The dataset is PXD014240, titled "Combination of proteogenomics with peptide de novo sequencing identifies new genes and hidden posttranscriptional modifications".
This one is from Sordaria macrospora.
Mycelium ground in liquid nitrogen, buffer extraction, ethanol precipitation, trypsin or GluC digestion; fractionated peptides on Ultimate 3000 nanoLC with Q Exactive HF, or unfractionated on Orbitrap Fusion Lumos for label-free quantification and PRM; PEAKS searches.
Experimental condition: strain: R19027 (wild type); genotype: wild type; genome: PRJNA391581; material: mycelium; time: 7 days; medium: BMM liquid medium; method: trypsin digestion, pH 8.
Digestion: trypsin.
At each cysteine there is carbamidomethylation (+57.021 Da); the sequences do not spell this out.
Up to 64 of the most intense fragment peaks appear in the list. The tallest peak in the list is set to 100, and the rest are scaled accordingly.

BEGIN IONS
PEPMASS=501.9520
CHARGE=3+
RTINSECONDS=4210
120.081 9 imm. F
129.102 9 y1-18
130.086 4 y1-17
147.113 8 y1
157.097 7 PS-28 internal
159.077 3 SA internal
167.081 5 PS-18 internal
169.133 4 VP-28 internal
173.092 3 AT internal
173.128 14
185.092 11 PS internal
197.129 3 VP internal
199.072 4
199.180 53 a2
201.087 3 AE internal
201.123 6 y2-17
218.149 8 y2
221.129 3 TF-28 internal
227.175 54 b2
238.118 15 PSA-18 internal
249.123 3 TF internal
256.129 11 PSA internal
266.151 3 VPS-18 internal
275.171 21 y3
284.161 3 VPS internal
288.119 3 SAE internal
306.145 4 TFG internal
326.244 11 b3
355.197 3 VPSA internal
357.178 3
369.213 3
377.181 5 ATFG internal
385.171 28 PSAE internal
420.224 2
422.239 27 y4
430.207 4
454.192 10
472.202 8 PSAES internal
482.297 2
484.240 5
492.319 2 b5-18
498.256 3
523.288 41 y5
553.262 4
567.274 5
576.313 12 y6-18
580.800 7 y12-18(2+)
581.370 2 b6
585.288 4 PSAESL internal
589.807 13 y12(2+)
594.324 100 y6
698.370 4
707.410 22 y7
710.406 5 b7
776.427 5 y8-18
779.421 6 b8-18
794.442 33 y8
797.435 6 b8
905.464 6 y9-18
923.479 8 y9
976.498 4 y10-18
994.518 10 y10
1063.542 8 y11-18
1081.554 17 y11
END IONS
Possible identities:
  LIVPSAESLATFGAK (0.99)
PTMs: none
Monoisotopic mass: 1502.8344 Da
Mass error: -0.2 ppm
Protein match: DUF7924 domain-containing protein (SMACR_08776, A0A8S8ZJN9)
Residues the ladder does not order: none